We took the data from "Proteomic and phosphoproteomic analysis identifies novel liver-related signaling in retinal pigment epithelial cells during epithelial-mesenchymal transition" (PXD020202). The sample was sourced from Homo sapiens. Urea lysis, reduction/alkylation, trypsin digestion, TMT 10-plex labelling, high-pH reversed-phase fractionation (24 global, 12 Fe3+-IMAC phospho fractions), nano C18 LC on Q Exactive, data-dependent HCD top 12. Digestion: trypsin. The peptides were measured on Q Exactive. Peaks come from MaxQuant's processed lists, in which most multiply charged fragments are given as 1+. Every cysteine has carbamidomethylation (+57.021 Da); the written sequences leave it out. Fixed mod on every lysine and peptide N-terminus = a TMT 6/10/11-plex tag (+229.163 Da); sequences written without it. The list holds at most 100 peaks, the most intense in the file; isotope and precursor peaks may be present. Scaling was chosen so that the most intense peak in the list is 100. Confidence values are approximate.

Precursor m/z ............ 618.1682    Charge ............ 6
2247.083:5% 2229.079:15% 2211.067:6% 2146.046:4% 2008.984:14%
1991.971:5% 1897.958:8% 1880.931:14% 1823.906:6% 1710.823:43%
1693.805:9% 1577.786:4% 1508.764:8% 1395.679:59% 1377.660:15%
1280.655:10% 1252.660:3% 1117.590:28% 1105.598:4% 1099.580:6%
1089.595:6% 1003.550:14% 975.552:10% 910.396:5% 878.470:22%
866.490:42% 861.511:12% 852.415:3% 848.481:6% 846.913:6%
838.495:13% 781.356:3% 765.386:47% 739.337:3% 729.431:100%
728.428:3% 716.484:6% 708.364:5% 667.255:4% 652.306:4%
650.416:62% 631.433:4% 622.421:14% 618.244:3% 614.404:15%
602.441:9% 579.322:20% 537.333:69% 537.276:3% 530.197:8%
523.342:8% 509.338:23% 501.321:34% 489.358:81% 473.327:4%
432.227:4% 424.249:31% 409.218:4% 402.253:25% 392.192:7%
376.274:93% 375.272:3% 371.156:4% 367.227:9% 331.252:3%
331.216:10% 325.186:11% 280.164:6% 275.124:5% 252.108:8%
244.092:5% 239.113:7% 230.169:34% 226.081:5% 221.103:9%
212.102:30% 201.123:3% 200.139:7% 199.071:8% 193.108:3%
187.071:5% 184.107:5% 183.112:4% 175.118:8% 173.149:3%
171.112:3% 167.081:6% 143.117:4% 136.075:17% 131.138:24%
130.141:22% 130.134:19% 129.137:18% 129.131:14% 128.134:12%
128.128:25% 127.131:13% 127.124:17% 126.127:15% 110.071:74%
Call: TAVIDHHNYDISDLGQHTLIVADTENLLK - firm
Elemental formula: C158[13C]8H265N41[15N]2O52; Precursor mass error: +0.9 ppm; Cleavages seen: 21 of 28; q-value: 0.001; From protein: Dolichyl-diphosphooligosaccharide--protein glycosyltransferase 48 kDa subunit (DDOST, P39656); Location: 154-182; Organism: Homo sapiens; Observed mass: 3702.966 Da
Annotated peaks: 110.071 [imm(H)] | 126.127 [tag reporter] | 127.124 [tag reporter] | 127.131 [tag reporter] | 128.128 [tag reporter] | 128.134 [tag reporter] | 129.131 [tag reporter] | 129.137 [tag reporter] | 130.134 [tag reporter] | 130.141 [tag reporter] | 131.138 [tag reporter] | 136.075 [imm(Y)] | 143.117 [int. AV-CO] | 171.112 [int. AV] | 183.112 [int. IS-H2O] | 187.071 [int. AD] | 201.123 [int. IS] | 221.103 [int. HT-H2O] | 226.081 [int. EN-H2O] | 230.169 [tag ion] | 239.113 [int. HT] | 244.092 [int. EN] | 252.108 [int. HN] | 275.124 [int. HH] | 331.216 [b1+] | 376.274 [y1+] | 402.253 [b2+] | 473.327 [a3+] | 489.358 [y2+] | 501.321 [b3+] | 530.197 [int. HNYD] | 602.441 [y3+] | 614.404 [b4+] | 716.484 [y4+] | 729.431 [b5+] | 838.495 [a6+] | 846.913 [b13-H2O++] | 866.490 [b6+] | 975.552 [a7+] | 1003.550 [b7+] | 1089.595 [y18-H2O++] | 1099.580 [b8-H2O+] | 1117.590 [b8+] | 1252.660 [a9+] | 1280.655 [b9+] | 1377.660 [b10-H2O+] | 1395.679 [b10+] | 1508.764 [b11+] | 1577.786 [b12-H2O+] | 1693.805 [b13-NH3+] | 1710.823 [b13+] | 1823.906 [b14+] | 1880.931 [b15+] | 1991.971 [b16-NH3+] | 2008.984 [b16+] | 2146.046 [b17+] | 2229.079 [b18-H2O+] | 2247.083 [b18+]